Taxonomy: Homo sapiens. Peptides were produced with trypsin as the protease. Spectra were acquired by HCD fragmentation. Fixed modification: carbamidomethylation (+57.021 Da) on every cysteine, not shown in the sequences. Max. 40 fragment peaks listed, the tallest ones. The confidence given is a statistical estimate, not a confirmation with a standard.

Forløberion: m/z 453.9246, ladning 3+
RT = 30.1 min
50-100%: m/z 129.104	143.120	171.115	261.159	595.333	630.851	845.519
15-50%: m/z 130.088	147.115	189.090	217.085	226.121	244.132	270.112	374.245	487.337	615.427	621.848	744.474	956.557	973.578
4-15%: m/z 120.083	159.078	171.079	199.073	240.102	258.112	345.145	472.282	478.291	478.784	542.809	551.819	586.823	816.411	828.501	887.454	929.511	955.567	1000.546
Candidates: {"VASEQTEKLLNK": 0.99}
Molecular formula: C58H102N16O21; Monoisotopic mass: 1358.7405 Da; Precursor error: +8.4 ppm; Explained intensity: 88%; Residues the ladder does not order: K8-L9
Ion assignments: 129.104 y1-H2O | 130.088 y1-NH3 | 143.120 a2 | 147.115 y1 | 159.078 internal-AS | 171.115 b2 | 189.090 internal-SE-CO | 199.073 internal-SE-H2O | 217.085 internal-SE | 240.102 internal-EQ-H2O | 244.132 y2-NH3 | 258.112 internal-EQ | 261.159 y2 | 345.145 internal-SEQ | 374.245 y3 | 472.282 internal-TEKL | 478.291 y8-H2O++ | 478.784 y8-NH3++ | 542.809 y9-H2O++ | 551.819 y9++ | 586.823 y10-NH3++ | 595.333 y10++ | 615.427 y5 | 621.848 y11-H2O++ | 630.851 y11++ | 744.474 y6 | 828.501 y7-NH3 | 845.519 y7 | 955.567 y8-H2O | 956.557 y8-NH3 | 973.578 y8